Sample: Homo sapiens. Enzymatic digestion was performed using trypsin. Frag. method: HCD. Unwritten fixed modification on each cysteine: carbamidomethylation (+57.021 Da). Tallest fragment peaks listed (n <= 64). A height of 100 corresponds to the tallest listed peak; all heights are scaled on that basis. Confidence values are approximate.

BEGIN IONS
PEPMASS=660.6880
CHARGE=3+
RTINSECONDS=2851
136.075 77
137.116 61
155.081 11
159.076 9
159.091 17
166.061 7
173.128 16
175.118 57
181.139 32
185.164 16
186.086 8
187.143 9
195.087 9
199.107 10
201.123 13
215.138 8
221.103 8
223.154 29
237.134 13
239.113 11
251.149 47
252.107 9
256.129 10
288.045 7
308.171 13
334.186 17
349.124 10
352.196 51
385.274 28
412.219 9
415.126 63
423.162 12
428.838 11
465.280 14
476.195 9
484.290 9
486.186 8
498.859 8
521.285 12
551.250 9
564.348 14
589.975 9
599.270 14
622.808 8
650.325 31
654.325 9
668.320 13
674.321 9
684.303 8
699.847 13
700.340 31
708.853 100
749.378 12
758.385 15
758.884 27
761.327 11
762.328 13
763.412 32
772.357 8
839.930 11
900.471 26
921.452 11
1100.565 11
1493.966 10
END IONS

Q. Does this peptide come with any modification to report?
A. The answer is no.

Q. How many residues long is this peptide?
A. 17 residues.

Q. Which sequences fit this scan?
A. ITHLVPGTFNHLESMKR (almost certain)

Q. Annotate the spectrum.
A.
y1: 175.118
y4: 521.285
y5: 650.325
y6: 763.412
y7: 900.471
y12++: 708.853
y13++: 758.385
b2: 215.138
b3: 352.196
b4: 465.280
b5: 564.348
y10-H2O++: 622.808
y12-H2O++: 699.847
y12-NH3++: 700.340
y13-H2O++: 749.378
b3-H2O: 334.186
a2: 187.143
int. PGT: 256.129

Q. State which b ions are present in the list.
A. b2, b3, b4 and b5.

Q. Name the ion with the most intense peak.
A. The ion y12++ accounts for m/z 708.853: the last 12 residues (PGTFNHLESMKR), charge 2+.

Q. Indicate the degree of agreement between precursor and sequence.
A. The calculated value is m/z 660.6876, and the resulting error is +0.5 ppm.